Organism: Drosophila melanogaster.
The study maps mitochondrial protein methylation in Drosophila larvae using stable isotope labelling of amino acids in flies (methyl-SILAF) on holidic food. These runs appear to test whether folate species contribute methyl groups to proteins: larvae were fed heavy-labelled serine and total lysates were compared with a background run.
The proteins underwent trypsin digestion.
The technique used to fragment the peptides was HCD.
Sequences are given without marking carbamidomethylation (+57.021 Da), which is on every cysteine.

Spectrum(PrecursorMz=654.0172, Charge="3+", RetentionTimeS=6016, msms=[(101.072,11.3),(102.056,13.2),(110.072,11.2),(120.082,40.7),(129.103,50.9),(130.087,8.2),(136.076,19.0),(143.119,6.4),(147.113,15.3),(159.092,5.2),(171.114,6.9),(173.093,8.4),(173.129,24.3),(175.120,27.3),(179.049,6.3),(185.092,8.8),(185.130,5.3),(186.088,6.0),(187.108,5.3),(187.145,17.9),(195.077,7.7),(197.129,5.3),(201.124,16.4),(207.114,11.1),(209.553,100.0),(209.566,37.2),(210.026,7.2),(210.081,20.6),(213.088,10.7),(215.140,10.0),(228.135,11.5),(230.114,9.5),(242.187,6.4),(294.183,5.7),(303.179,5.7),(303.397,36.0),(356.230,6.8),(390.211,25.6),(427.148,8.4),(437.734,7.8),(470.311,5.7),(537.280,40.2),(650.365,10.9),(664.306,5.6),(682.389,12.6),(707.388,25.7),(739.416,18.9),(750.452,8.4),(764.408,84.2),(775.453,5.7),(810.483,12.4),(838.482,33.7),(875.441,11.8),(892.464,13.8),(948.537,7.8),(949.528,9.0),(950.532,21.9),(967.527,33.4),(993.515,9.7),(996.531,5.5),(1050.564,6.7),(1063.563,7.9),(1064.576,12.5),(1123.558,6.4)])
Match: SLIRPDGVETQGGLFSQR (prob. 0.99)
PTMs: none | Explained intensity: 52% | Bonds covered: 14 of 17 | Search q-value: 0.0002 | Neutral mass: 1959.030 Da
Marked peaks:
m/z 764.408: y7
m/z 120.082: immonium F
m/z 537.280: y4
m/z 838.482: b8
m/z 967.527: b9
m/z 175.120: y1
m/z 707.388: y6
m/z 390.211: y3
m/z 173.129: a2
m/z 739.416: b7
m/z 201.124: b2
m/z 892.464: y8
m/z 102.056: immonium E
m/z 682.389: b6
m/z 810.483: a8
m/z 875.441: y8-NH3
m/z 228.135: int. GGL
m/z 101.072: immonium Q
m/z 650.365: y5
m/z 213.088: int. PD
m/z 993.515: y9
m/z 230.114: int. TQ
m/z 185.092: int. PD-CO
m/z 437.734: y8-H2O²⁺
m/z 171.114: int. GL
m/z 1050.564: b10-H2O
m/z 143.119: int. GL-CO
m/z 186.088: int. QG
m/z 303.179: y2
m/z 470.311: b4